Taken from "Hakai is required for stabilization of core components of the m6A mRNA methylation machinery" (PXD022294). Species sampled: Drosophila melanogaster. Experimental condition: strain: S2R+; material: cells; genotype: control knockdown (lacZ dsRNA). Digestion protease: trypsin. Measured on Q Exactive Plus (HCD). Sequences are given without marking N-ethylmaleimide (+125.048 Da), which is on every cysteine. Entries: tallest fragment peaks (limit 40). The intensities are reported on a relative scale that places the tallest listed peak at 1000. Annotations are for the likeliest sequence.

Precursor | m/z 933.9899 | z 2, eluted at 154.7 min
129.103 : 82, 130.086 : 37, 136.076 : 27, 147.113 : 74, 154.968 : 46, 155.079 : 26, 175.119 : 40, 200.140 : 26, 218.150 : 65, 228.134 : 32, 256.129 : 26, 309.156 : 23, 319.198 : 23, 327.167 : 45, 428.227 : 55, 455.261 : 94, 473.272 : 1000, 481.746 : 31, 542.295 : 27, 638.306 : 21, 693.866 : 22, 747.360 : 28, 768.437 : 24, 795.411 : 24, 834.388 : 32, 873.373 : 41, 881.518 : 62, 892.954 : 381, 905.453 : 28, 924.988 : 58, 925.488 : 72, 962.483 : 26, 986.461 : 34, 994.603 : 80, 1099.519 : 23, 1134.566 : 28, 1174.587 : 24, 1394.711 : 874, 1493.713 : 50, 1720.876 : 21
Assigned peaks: 147.113 -> y(1) +K | 218.150 -> y(2) +A | 319.198 -> y(3) +T | 473.272 -> y(5) +PG | 873.373 -> y(8) +CGD | 986.461 -> y(9) +I | 428.227 -> b(4) | 768.437 -> b(7) +INL | 881.518 -> b(8) +L | 994.603 -> b(9) +I | 1394.711 -> b(12) +CGD | 1720.876 -> b(16) | 129.103 -> y(1)-H2O | 130.086 -> y(1)-NH3 | 200.140 -> y(2)-H2O | 455.261 -> y(5)-H2O | 924.988 -> precursor-H2O^2 | 228.134 -> internal IN | 256.129 -> internal PGT | 327.167 -> internal PGTA | 925.488 -> precursor-H2O^2 M+1
Matches: {"VRGDINLLICGDPGTAK": "99%"}
PTMs: only the fixed ones
Theoretical neutral mass: 1865.9669 Da
Intensity explained: 76%
Backbone bonds with an ion: 8 of 16
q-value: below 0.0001
From protein: DNA replication licensing factor Mcm2 (Mcm2, P49735)
Position in protein: 498-514
Taxon: Drosophila melanogaster
Neutral mass: 1865.965 Da
Stretches of unproven order: V1-D4, I5-L7, C10-D12, P13-G14